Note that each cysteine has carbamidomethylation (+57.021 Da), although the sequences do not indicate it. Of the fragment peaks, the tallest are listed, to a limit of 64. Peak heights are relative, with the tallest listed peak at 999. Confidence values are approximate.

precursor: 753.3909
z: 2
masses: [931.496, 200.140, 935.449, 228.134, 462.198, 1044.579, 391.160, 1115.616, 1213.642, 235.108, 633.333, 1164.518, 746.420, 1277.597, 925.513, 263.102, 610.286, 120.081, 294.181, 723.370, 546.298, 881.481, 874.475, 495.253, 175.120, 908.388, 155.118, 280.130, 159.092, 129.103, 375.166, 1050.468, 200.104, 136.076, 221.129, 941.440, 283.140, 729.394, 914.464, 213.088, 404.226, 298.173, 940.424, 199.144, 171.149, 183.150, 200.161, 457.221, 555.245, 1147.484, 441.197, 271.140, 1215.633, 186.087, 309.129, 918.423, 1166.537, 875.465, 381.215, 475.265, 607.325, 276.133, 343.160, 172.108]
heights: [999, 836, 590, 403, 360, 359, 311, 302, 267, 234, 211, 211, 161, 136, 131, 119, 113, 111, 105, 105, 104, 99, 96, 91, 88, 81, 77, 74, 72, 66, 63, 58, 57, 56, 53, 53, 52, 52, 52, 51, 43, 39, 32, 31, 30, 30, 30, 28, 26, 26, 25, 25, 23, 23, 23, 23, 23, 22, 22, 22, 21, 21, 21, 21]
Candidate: DFQAIGQLSAATQR [0.99]
Formula: C64H104N20O22
Mass error: +2.5 ppm
Backbone bonds with an ion: 11 of 13
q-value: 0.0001
Protein: J domain-containing protein (BJF96_g3646, A0A2J8DTF0)
Observed mass: 1504.767 Da
Peak annotations: {"imm F": 120.081, "internal-QA-CO": 172.108, "y1": 175.120, "internal-GQ": 186.087, "internal-QA": 200.104, "a2": 235.108, "b2": 263.102, "internal-FQ": 276.133, "b3": 391.160, "y3": 404.226, "b4": 462.198, "y4": 475.265, "y5": 546.298, "y6": 633.333, "y7-NH3": 729.394, "y7": 746.420, "y8": 874.475, "y9-NH3": 914.464, "y9": 931.496, "y10": 1044.579, "y11": 1115.616}

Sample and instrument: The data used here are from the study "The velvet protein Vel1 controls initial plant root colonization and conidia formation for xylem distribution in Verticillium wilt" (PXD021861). Organism: Verticillium dahliae JR2. Sample details: strain: JR2; material: mycelium; medium: potato dextrose medium; time: 72 h growth; extract: GFP-Trap affinity pull-down. Protease for the digest: trypsin. These spectra were measured on Q Exactive HF. Fragments with a clear isotope pattern were recalculated as singly charged ions.